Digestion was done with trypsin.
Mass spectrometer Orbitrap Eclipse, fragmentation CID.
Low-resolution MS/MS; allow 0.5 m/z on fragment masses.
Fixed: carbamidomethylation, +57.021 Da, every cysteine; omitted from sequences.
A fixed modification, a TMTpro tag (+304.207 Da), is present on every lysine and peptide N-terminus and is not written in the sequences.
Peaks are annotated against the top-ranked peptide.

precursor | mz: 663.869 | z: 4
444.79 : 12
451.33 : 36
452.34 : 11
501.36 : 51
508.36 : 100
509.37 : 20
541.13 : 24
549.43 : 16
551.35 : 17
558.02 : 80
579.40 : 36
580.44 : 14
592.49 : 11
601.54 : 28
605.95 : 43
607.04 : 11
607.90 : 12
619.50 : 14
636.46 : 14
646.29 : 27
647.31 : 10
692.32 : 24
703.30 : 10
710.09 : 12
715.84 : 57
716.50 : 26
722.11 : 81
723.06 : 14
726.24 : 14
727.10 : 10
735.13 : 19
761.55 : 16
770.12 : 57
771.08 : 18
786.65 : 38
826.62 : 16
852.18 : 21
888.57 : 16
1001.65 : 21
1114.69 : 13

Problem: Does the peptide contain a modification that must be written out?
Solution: No.

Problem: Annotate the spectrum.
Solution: 451.33 is y_1, 452.34 is y_1 M+1, 501.36 is b_7++, 508.36 is y_2, 509.37 is y_2 M+1, 558.02 is b_8++, 579.40 is y_3, 580.44 is y_3 M+1, 592.49 is b_9-H2O++, 601.54 is b_9++, 605.95 is y_8++, 716.50 is b_4, 722.11 is b_11++, 770.12 is y_11++, 786.65 is b_12++, 826.62 is y_12++, 852.18 is b_13++, 888.57 is b_6, 1001.65 is b_7, 1114.69 is b_8

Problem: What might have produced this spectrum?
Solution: IGQIDGLISQLEMDQQAGK 99%

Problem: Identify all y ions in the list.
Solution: y1, y2, y3, y8, y11 and y12.